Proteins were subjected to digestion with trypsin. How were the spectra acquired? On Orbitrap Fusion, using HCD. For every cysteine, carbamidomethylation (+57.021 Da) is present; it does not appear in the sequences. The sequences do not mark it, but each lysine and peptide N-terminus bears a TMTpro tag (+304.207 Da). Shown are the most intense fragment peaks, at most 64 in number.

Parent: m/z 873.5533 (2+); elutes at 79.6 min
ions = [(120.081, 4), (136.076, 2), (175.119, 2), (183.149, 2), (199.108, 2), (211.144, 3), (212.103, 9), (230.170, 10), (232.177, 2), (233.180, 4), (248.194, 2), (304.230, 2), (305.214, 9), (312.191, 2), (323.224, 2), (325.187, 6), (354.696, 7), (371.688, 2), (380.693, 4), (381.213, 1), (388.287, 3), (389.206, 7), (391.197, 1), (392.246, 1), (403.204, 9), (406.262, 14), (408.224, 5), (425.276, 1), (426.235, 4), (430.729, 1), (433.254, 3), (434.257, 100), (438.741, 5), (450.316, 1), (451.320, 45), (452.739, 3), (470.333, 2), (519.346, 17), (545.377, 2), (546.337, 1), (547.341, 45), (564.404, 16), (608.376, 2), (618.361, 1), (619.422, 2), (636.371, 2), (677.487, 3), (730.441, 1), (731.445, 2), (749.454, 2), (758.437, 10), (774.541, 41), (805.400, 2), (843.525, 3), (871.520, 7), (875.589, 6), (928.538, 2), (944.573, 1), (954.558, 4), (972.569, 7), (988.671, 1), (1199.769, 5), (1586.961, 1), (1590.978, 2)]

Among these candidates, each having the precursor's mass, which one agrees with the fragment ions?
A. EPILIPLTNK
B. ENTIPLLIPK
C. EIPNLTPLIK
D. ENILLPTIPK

Answer: C
How many b and y ions match? 2 for A, 4 for B, 12 for C and 2 for D.

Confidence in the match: almost certain
Matched peaks: [(183.15, "internal IP-28"), (199.11, "internal TP"), (211.14, "internal IP"), (212.10, "internal PN"), (305.21, "intact tag"), (312.19, "internal LTP"), (325.19, "internal IPN"), (406.26, "a1"), (425.28, "internal LTPL"), (426.24, "internal PNLT"), (434.26, "b1"), (451.32, "y1"), (519.35, "a2"), (547.34, "b2"), (564.40, "y2"), (636.37, "internal PNLTPL"), (677.49, "y3"), (730.44, "a4"), (758.44, "b4"), (774.54, "y4"), (843.53, "a5"), (871.52, "b5"), (875.59, "y5"), (944.57, "a6"), (954.56, "b6-18"), (972.57, "b6"), (988.67, "y6"), (1199.77, "y8")]